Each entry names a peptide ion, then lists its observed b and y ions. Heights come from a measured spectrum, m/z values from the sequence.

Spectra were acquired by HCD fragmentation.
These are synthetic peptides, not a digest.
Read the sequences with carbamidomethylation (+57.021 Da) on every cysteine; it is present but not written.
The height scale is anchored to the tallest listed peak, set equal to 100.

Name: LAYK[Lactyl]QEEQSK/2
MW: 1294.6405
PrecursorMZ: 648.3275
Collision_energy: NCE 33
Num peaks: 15
147.113 34 y1+
185.128 51 b2+
234.145 30 y2+
348.192 7 b3+
362.203 23 y3+
474.735 27 y7++
491.246 31 y4+
548.308 6 b4+
556.267 39 y8++
591.786 29 y9++
620.289 49 y5+
748.347 100 y6+
948.463 92 y7+
1111.527 83 y8+
1182.564 33 y9+

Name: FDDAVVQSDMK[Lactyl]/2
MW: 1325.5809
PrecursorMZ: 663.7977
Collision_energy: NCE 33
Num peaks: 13
263.103 29 b2+
378.130 78 b3+
449.167 24 b4+
465.201 17 y3+
548.235 7 b5+
552.233 46 y4+
647.304 5 b6+
680.292 28 y5+
779.360 100 y6+
878.429 47 y7+
949.466 20 y8+
1064.493 34 y9+
1179.520 16 y10+

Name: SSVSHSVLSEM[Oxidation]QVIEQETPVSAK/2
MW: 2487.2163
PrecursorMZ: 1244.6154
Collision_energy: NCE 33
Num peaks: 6
305.182 56 y3+
501.303 100 y5+
585.263 62 b6+
797.415 44 b8+
1101.579 35 y10+
1387.652 40 b13+